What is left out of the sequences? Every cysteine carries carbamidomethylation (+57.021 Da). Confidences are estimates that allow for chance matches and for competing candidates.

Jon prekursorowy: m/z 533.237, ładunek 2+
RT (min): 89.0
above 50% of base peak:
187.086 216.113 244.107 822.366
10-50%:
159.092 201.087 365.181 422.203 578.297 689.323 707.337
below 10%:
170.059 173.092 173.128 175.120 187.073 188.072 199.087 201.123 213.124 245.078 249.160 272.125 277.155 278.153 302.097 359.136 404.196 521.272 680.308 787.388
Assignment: GWDEGVGSMK, 0.99
Formula: C45H68N12O16S
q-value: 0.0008
Order not fixed by the main ion series: G1-W2, M9-K10
What each peak is: 278.153 is y(2), 365.181 is y(3), 422.203 is y(4), 521.272 is y(5), 578.297 is y(6), 707.337 is y(7), 822.366 is y(8), 244.107 is b(2), 359.136 is b(3), 404.196 is y(4)-H2O, 689.323 is y(7)-H2O, 216.113 is a(2), 245.078 is internal DE, 302.097 is internal DEG, 159.092 is imm. W

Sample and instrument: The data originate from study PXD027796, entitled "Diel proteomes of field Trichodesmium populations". Conditions of this sample: organism: Trichodesmium; material: colonies of mixed morphology; setting: open ocean surface, subtropical Atlantic; extract: SDS protein extract, tryptic digest. Protease: trypsin. The spectra were recorded on Q Exactive HF.